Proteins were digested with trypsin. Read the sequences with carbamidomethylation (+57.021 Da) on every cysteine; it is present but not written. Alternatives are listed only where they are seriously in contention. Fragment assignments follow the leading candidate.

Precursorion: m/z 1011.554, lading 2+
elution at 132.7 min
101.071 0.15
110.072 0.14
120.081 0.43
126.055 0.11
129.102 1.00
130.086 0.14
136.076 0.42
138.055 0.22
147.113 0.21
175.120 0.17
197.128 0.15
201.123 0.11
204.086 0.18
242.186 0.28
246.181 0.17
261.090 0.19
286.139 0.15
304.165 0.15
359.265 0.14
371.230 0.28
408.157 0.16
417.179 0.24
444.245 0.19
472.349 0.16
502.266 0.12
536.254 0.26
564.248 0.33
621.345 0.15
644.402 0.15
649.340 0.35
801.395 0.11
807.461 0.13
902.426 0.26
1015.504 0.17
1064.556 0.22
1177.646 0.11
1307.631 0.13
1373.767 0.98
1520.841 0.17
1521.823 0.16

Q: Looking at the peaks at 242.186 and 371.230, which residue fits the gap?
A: The spacing comes out at 129.044. That corresponds to glutamate (E), residue mass 129.043.

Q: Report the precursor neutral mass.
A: From (m/z − 1.00728) × 2 we get 2021.093 Da.

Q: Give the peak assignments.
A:
147.113  y1 +K
246.181  y2 +V
359.265  y3 +L
472.349  y4 +I
644.402  y6 +GD
807.461  y7 +Y
1064.556  y9 +EQ
1177.646  y10 +I
1373.767  y12 +PV
1520.841  y13 +F
242.186  b2 +LK
371.230  b3 +E
502.266  b4 +M
649.340  b5 +F
129.102  y1-18
130.086  y1-17
621.345  a5
197.128  internal-PV
261.090  internal-EM
286.139  internal-GDI
408.157  internal-EMF
536.254  internal-KEMF
101.071  imm. Q
120.081  imm. F
136.076  imm. Y

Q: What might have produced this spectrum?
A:
#1 LKEMFPVIEQYGDILVK - secure

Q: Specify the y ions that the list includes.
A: y1, y2, y3, y4, y6, y7, y9, y10, y12 and y13.